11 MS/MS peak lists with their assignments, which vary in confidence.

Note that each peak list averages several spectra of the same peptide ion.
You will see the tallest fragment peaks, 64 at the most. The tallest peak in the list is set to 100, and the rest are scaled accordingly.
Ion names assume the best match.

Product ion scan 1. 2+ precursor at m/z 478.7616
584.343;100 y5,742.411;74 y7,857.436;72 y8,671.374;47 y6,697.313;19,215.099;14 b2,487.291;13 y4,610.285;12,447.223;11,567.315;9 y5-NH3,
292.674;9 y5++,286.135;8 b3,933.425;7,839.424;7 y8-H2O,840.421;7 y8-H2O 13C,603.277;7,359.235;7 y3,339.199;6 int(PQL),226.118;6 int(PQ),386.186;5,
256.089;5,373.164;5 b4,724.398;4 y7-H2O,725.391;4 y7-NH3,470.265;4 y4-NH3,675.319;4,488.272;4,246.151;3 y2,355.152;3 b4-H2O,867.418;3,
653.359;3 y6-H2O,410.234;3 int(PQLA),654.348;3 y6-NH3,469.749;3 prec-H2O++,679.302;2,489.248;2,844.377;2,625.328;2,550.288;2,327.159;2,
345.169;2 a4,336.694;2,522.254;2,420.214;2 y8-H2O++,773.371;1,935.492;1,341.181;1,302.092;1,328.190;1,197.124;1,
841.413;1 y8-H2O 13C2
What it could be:
1. VDASPQLAR: 99%
Modifications: none

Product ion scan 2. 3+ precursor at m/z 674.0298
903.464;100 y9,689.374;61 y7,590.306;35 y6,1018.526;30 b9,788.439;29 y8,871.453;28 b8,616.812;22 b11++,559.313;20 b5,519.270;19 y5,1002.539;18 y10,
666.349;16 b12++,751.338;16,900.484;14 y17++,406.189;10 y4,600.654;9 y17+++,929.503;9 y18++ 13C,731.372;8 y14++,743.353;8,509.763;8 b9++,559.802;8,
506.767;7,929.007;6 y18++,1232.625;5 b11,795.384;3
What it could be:
1. YGPLKPSQFVDVVALSGDK: 99%
Modifications: none

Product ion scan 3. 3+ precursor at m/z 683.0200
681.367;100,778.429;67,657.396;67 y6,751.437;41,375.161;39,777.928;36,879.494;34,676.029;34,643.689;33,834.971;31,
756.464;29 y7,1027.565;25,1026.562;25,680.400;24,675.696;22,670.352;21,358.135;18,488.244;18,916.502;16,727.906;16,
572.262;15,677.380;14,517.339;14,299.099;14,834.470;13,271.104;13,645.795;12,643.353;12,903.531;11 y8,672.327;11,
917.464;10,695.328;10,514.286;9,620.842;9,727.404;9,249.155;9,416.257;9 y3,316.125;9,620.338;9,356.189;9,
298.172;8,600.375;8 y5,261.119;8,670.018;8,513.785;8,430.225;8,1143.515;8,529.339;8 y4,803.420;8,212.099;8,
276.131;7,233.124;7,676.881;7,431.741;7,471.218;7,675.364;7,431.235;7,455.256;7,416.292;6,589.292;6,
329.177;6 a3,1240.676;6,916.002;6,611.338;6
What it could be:
1. VQ(+0.98)QVDTTGAGDAFVGALLQR: 45%
2. VQQ(+0.98)VDTTGAGDAFVGALLQR: 40%

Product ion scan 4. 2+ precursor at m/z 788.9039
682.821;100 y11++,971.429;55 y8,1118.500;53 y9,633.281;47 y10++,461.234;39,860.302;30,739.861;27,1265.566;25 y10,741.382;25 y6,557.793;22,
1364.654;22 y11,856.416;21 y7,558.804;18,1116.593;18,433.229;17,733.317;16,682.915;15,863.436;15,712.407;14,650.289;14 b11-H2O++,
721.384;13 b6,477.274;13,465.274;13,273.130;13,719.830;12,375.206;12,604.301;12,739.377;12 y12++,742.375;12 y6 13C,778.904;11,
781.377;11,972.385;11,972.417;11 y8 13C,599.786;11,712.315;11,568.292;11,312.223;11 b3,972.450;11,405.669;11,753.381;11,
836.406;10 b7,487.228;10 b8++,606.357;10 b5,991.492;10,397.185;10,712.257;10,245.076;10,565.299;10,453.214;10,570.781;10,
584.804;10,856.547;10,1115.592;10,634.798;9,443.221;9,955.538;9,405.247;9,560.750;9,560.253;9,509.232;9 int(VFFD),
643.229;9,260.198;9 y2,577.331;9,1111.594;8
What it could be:
1. VLVFFDDHQSELK: 99%
Modifications: none

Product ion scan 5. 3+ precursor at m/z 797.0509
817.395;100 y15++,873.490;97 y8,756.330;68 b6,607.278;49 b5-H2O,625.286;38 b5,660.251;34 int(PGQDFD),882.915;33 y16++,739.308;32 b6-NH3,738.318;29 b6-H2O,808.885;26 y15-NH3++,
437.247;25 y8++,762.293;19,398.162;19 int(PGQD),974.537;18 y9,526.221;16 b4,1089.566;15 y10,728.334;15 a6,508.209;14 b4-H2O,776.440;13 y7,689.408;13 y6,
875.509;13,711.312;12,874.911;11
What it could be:
1. YFNTVMPGQDFDTPSTTVIQK: 90%
Modifications: none

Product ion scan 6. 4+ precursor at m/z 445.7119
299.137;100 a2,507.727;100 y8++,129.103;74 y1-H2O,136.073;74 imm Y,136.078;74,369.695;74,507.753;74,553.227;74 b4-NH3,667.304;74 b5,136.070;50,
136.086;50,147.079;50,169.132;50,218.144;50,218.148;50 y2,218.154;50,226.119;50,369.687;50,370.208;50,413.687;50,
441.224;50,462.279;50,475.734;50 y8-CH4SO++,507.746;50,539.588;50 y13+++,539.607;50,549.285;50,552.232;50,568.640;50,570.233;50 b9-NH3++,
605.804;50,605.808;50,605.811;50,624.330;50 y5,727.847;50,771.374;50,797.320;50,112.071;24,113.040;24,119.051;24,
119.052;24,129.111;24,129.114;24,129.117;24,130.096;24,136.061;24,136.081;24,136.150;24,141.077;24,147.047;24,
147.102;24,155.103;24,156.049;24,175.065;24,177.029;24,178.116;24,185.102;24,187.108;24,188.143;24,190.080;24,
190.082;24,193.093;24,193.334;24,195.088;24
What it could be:
1. YYKDPVDQM(+15.99)YKDAK: 99%
Modifications: oxidation on M9

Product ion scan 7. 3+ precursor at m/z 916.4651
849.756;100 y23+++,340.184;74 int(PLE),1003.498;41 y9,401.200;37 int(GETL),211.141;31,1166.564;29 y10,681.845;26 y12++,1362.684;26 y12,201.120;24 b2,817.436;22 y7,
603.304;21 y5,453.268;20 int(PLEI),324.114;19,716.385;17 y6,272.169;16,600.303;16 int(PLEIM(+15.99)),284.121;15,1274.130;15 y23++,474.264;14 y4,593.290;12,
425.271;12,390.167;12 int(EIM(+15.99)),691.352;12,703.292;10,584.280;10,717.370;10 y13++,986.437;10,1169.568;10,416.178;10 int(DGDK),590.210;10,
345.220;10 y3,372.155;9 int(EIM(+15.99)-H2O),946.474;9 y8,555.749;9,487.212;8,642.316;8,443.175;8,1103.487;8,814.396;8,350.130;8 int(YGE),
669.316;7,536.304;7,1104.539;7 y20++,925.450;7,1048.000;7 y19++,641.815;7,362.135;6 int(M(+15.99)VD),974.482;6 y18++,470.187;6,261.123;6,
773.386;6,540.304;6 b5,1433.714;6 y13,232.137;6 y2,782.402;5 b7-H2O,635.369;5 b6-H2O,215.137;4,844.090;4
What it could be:
1. TVPLEIM(+15.99)VDGDKAPVYGETLEELGR: 99%
Modifications: oxidation on M7

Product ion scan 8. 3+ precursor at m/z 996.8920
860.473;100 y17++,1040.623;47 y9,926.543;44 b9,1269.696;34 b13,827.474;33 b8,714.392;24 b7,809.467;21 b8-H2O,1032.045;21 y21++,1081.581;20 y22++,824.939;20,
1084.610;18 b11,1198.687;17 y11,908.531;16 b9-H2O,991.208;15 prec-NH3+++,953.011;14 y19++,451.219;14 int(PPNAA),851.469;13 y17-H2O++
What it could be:
1. TVTGLELLVASGQPPNAAAGTPLENLLLTK: 60%

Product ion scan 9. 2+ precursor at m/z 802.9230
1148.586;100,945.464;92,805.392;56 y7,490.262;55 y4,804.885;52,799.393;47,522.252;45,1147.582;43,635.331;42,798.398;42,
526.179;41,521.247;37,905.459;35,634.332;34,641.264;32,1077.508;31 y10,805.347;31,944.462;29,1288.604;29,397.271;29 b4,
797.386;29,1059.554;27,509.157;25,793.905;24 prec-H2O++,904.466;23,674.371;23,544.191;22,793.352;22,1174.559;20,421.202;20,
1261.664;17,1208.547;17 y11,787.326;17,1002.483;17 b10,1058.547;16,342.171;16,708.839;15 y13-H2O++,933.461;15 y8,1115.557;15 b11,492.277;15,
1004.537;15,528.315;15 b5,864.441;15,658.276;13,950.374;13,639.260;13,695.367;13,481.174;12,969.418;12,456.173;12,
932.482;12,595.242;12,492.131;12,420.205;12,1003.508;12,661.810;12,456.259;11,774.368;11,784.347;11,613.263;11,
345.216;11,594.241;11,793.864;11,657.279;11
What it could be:
1. VAIIMGSQSDLPVM(+15.99)K: 90%
Modifications: oxidation on M14

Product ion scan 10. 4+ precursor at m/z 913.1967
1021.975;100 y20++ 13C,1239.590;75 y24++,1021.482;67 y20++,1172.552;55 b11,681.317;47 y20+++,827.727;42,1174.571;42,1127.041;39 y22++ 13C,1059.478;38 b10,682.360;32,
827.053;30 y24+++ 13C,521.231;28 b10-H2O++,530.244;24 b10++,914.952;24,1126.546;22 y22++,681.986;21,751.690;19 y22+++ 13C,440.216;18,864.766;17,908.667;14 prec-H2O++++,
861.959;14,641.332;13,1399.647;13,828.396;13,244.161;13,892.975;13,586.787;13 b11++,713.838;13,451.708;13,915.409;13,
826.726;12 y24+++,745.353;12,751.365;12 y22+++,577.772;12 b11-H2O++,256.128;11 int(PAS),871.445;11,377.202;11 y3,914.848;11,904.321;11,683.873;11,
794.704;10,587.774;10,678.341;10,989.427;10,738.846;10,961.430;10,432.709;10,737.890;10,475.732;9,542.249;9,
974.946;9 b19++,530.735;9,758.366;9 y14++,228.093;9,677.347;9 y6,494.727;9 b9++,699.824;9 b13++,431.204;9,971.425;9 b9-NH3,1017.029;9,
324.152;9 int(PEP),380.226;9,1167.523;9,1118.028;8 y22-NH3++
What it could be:
1. VRPASETC(+57.02)SALPEPIPADGSVISDHVTADSNVTEK: 90%
Modifications: carbamidomethylation on C8

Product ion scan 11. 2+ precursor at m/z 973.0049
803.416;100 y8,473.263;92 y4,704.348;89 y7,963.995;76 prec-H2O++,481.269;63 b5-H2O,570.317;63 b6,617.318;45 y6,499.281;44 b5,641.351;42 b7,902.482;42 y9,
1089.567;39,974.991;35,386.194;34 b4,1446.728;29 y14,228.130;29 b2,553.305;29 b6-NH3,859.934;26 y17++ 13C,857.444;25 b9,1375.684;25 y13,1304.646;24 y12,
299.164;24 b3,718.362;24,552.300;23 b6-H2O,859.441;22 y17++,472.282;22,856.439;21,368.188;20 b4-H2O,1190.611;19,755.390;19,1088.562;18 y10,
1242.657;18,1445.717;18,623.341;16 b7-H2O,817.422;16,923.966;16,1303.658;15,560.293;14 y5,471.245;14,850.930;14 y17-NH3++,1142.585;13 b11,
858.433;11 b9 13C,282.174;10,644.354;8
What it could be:
1. VQASIAAN(+0.98)TWVVSGSPQTK: 99%
Modifications: deamidation on N8

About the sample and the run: Origin (species): Zea mays. Fragmentation technique: CID.